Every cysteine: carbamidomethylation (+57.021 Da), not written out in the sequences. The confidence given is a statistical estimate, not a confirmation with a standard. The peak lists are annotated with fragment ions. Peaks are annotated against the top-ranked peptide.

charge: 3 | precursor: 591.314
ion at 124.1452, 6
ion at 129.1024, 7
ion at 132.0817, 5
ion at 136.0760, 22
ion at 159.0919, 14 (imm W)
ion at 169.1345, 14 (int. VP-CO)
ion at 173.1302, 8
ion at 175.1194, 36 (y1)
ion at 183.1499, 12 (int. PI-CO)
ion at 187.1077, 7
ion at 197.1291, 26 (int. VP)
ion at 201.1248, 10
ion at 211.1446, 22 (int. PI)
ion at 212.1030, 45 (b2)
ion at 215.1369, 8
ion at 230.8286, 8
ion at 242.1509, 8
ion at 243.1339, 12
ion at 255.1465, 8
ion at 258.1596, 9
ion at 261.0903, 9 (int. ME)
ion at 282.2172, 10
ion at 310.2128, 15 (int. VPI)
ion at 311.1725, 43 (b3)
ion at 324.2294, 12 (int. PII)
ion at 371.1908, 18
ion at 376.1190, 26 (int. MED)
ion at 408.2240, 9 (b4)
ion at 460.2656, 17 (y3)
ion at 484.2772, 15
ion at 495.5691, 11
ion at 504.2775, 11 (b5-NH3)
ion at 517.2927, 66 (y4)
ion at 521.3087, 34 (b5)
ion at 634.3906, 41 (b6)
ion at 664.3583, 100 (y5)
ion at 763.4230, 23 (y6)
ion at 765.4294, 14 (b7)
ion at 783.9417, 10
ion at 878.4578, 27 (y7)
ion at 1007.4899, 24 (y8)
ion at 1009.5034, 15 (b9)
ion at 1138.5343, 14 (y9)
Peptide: PNVPIIMEDVFGWVR (near certain, 99%)
Calculated monoisotopic mass: 1770.9127 Da; Bond coverage: 12 of 14; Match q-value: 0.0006; Precursor neutral mass: 1770.920 Da; Order not fixed by the main ion series: P1-N2, W13-V14

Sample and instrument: Digestion of the proteins employed trypsin. MS2 fragmentation method: HCD.